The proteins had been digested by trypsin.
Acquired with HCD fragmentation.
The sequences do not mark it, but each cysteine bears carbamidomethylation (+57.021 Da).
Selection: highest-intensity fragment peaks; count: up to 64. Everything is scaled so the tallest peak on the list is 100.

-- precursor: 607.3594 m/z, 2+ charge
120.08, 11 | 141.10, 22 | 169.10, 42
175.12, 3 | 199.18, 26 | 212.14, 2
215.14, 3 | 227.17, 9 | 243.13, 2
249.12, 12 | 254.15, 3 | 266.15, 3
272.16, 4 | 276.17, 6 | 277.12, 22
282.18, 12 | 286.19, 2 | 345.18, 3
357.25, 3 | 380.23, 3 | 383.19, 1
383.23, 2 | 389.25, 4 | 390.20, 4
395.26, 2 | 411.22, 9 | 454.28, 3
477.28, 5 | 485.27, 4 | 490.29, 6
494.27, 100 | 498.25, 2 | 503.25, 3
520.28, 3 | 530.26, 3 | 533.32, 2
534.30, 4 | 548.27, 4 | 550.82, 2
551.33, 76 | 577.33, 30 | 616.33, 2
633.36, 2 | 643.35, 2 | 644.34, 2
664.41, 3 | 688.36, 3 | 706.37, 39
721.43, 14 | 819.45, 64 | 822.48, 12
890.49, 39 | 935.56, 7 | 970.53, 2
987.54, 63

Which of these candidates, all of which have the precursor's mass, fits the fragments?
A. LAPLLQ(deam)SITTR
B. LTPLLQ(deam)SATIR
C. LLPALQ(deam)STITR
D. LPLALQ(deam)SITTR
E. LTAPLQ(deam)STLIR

LLPALQ(deam)STITR, labeled C. Count of matched b and y ions: 9 for A, 4 for B, 13 for C, 9 for D and 4 for E.

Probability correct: 99%
Peak annotations:
175.12	y1 +R
276.17	y2 +T
389.25	y3 +I
490.29	y4 +T
577.33	y5 +S
706.37	y6 +Q(deam)
819.45	y7 +L
890.49	y8 +A
987.54	y9 +P
494.27	y9^2
550.82	y10^2 +L
227.17	b2 +LL
395.26	b4 +PA
688.36	y6-H2O
345.18	y6-NH3^2
485.27	y9-H2O^2
199.18	a2
141.10	internal PA-CO
169.10	internal PA
215.14	internal TI
243.13	internal LQ(deam)
282.18	internal LPA
411.22	internal PALQ(deam)
498.25	internal PALQ(deam)S